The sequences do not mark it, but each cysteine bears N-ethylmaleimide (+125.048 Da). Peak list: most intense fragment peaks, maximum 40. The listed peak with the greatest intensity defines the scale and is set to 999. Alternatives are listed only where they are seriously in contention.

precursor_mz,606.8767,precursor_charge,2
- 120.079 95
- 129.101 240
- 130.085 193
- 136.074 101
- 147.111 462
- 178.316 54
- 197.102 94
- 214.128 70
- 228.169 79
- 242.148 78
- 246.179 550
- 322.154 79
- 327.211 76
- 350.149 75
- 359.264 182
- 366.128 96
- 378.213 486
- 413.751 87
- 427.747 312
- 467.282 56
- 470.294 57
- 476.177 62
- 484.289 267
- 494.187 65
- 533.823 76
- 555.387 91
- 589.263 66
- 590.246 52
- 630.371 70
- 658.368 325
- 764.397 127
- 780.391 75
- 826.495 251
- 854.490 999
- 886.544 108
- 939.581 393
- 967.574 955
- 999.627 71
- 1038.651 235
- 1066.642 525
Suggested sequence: GRLPSFPVIVK
Confidence: confident
Competing matches: -
Formula: C58H97N15O13; Explained intensity: 86%; Cleavages seen: 7 of 10; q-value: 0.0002; Observed mass: 1211.739 Da; Order taken from the database: G1-R2, P4-F6
Identified fragments:
b8+ 854.490
b9+ 967.574
y2+ 246.179
b10+ 1066.642
b7++ 378.213
y1+ 147.111
a9+ 939.581
b6+ 658.368
b8++ 427.747
b9++ 484.289
a8+ 826.495
y1-H2O+ 129.101
a10+ 1038.651
y1-NH3+ 130.085
y3+ 359.264
y8+ 886.544
immonium F 120.079
b2-NH3+ 197.102
y5+ 555.387
y2-H2O+ 228.169
b3+ 327.211
b10++ 533.823
y9+ 999.627
a6+ 630.371
b2+ 214.128

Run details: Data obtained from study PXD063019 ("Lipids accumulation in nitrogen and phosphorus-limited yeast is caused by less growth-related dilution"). Species in the dataset: Yarrowia lipolytica and Rhodotorula toruloides. Experimental condition: strain: IFO0880; material: cells; method: label-free data-dependent acquisition, Orbitrap Fusion Lumos. Proteolytic enzyme: trypsin. Spectra were acquired by HCD fragmentation.